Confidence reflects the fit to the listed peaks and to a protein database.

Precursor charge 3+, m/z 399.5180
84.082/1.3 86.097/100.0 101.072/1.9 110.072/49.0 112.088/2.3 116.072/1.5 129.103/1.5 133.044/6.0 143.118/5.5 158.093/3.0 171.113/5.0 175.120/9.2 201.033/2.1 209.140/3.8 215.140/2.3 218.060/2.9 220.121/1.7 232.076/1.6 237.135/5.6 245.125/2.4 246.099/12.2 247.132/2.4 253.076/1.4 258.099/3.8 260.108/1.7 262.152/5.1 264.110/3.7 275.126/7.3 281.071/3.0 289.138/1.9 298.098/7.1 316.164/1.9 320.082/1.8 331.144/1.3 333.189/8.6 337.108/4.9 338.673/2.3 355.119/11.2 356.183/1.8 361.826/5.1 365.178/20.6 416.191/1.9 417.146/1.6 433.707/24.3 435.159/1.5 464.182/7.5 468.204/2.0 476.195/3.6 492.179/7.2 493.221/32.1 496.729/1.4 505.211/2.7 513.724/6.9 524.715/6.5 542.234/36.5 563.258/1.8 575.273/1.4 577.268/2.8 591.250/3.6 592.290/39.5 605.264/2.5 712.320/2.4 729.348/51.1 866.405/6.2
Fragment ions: 175.120: y1, 262.152: y2, 333.189: y3, 493.221: y4, 592.290: y5, 729.348: y6, 365.178: y6(2+), 866.405: y7, 433.707: y7(2+), 513.724: y8(2+), 542.234: y9(2+), 361.826: y9(3+), 171.113: b2, 331.144: b3, 468.204: b4, 605.264: b5, 158.093: y1-17, 245.125: y2-17, 316.164: y3-17, 476.195: y4-17, 712.320: y6-17, 505.211: y8-17(2+), 143.118: a2, 577.268: a5, 209.140: internal HV-28, 218.060: internal GC[Carbamidomethyl], 232.076: internal C[Carbamidomethyl]A, 237.135: internal HV, 247.132: internal HH-28, 260.108: internal VC[Carbamidomethyl], 275.126: internal HH, 298.098: internal C[Carbamidomethyl]H, 355.119: internal GC[Carbamidomethyl]H, 435.159: internal C[Carbamidomethyl]HH, 492.179: internal GC[Carbamidomethyl]HH, 86.097: imm(L/I), 110.072: imm(H), 112.088: imm(R-17), 133.044: imm(C(cam))
Candidate sequences: {"LGC[Carbamidomethyl]HHVC[Carbamidomethyl]ASR": "99%"}
Modifications: carbamidomethylation on C3 and carbamidomethylation on C7
Theoretical neutral mass: 1195.5339 Da
Precursor error: -1.4 ppm
Cleavages seen: 9 of 9
Protein match: EML-like second beta-propeller domain-containing protein (FUG_LOCUS355995, A0A4U9FHQ4)
Taxon: Gibberella zeae

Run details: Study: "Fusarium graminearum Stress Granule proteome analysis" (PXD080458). The sample was obtained from Fusarium graminearum. Recorded for this sample: extract: stress granule-enriched fraction. The peptides come from proteins digested with trypsin. The measurements were made on Q Exactive.